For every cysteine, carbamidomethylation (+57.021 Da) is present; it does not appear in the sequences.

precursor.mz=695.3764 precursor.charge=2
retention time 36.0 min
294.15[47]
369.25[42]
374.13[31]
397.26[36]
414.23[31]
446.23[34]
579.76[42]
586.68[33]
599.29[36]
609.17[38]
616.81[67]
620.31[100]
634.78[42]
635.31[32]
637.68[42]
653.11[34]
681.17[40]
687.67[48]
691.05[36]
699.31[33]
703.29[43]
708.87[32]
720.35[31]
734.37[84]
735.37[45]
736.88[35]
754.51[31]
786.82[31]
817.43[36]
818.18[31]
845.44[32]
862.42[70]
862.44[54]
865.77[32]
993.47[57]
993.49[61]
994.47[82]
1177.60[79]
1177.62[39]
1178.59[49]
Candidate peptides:
1. LVAIMQNPTQFK [confident]
Chemical formula: C63H104N16O17S; Precursor error: -7.4 ppm; Explained intensity: 29%; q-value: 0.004; Precursor neutral mass: 1388.738 Da; Order taken from the database: L1-V2, A3-I4, P8-Q10, F11-K12
Identified fragments: 294.15 [y2]; 397.26 [b4]; 620.31 [y5]; 734.37 [y6]; 735.37 [y6 isotope]; 862.42 [y7]; 993.49 [y8]; 1177.60 [y10]

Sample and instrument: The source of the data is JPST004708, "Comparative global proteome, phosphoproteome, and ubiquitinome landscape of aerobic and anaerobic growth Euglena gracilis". Species sampled: Euglena gracilis. Sample details: strain: NIES-48; material: cells; treatment: anaerobic (sealed, dark, no shaking, 2 days); medium: nitrogen-free modified Cramer-Myers medium pH 3.5; extract: K-epsilon-GG ubiquitin remnant peptide enrichment; method: timsTOF HT, 60 min gradient, DDA. Enzyme: trypsin. MS2 resolution: low (0.5 m/z tolerance).